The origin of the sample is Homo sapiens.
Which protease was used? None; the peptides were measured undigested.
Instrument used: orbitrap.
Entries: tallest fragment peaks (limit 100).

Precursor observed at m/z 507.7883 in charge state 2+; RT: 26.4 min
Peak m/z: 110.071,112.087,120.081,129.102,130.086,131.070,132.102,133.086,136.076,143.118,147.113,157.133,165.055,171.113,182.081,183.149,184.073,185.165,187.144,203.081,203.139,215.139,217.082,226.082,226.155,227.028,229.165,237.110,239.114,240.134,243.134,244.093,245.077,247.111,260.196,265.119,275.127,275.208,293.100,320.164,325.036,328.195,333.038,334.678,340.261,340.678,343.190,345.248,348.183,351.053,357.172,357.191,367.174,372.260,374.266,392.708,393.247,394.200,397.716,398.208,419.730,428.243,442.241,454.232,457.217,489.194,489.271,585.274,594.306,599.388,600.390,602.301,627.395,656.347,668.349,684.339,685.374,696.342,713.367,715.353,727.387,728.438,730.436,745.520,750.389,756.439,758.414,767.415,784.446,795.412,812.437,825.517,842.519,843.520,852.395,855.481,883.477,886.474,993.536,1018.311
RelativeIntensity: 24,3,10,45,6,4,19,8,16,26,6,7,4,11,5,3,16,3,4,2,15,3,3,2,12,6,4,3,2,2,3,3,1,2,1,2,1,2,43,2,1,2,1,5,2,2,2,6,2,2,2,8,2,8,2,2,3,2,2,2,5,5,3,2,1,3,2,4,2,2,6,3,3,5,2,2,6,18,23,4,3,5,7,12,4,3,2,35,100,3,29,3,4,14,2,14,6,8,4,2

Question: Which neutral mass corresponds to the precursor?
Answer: Multiplying (m/z − 1.00728) by 2 gives a neutral mass of 1013.562 Da.

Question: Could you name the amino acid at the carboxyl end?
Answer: Residue: leucine or isoleucine (L/I).

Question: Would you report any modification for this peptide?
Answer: None.

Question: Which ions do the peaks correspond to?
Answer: 132.102: y1 +L, 203.139: y2 +A, 758.414: y7, 886.474: y8 +Q, 656.347: b5, 713.367: b6 +G, 357.191: b6++, 812.437: b7 +V, 883.477: b8 +A, 442.241: b8++, 240.134: b2-NH3, 320.164: b5-NH3++, 696.342: b6-NH3, 348.183: b6-H2O++, 795.412: b7-NH3, 397.716: b7-H2O++, 398.208: b7-NH3++, 229.165: a2, 685.374: a6, 784.446: a7, 855.481: a8, 457.217: int(RENG), 112.087: immonium R-NH3

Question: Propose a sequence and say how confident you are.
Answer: KQRENGVAL (99%)

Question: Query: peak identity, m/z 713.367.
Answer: At m/z 713.367: b6, corresponding to the first 6 residues (KQRENG), charge 1+.

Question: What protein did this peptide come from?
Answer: 4'-phosphopantetheine phosphatase (PANK4, Q9NVE7), residues 527 to 535.

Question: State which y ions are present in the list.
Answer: y1, y2, y7 and y8.

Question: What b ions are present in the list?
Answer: b5, b6, b7 and b8.